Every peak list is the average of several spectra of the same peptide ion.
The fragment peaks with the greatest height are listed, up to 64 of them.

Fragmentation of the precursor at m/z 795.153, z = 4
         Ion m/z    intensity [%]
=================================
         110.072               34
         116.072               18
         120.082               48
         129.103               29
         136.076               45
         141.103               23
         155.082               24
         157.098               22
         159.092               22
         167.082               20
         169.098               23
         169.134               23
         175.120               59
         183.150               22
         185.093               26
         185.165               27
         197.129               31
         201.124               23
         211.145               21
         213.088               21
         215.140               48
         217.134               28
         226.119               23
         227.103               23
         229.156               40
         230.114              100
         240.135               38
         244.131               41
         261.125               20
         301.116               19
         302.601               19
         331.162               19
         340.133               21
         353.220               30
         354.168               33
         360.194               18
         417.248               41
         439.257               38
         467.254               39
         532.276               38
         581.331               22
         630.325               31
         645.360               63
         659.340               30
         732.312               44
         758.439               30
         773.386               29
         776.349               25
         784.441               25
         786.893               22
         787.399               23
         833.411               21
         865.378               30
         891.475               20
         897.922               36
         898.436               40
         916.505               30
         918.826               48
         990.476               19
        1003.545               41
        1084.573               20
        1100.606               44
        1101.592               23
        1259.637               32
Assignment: E[Glu->pyro-Glu]LLTQM[Oxidation]GHLYGHVADELATPSSAILDIER - 90%
Mods: cyclisation to pyroglutamate on E1 and oxidation on M6
Molecular formula: C139H221N37O46S
Calculated mass: 3176.5812 Da
Intensity explained: 27%
Bonds covered: 9 of 28
From protein: Aspartate-semialdehyde dehydrogenase (asd, P0A9Q9)
Taxon: Escherichia coli
Stretches of unproven order: E1-T4, Q5-T19, S22-A23, I27-E28
Fragment ions:
  110.072 immonium H
  136.076 immonium Y
  175.120 y1
  197.129 a2
  417.248 y3
  439.257 b4
  532.276 y4
  645.360 y5
  758.439 y6
  891.475 y17-H2O++
  916.505 y8
  1003.545 y9
  1100.606 y10
  1101.592 y10 isotope

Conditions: This one is from Escherichia coli. Fragmentation | HCD.